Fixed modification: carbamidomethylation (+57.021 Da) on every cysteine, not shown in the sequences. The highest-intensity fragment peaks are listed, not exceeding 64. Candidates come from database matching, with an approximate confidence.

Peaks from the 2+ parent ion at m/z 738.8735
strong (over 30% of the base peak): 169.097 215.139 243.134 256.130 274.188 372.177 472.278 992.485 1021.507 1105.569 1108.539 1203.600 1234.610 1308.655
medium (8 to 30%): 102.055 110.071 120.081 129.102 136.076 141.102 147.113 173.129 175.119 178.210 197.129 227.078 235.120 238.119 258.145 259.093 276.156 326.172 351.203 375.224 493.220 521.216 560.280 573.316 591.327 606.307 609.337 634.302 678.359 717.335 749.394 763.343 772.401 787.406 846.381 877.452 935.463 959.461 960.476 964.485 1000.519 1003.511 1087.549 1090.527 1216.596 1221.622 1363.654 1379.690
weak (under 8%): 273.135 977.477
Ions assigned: y1+ (175.119), y4+ (591.327), y5+ (678.359), y6+ (749.394), y7+ (877.452), y8+ (964.485), y9+ (1021.507), y10+ (1108.539), y11+ (1221.622), y12+ (1308.655), y13+ (1379.690), b2+ (169.097), b3+ (256.130), y4-H2O+ (573.316), y10-H2O+ (1090.527), b3-H2O+ (238.119), b4-H2O+ (351.203), a2+ (141.102), int LSG (258.145)
Rank 1: PASLSGSQASW[+15.9949]TLR (0.99)
Modifications: oxidation on W11
Error: -3.0 ppm
Share of listed intensity explained: 32%
Bond coverage: 11 of 13

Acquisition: The sample was sourced from Borreliella burgdorferi.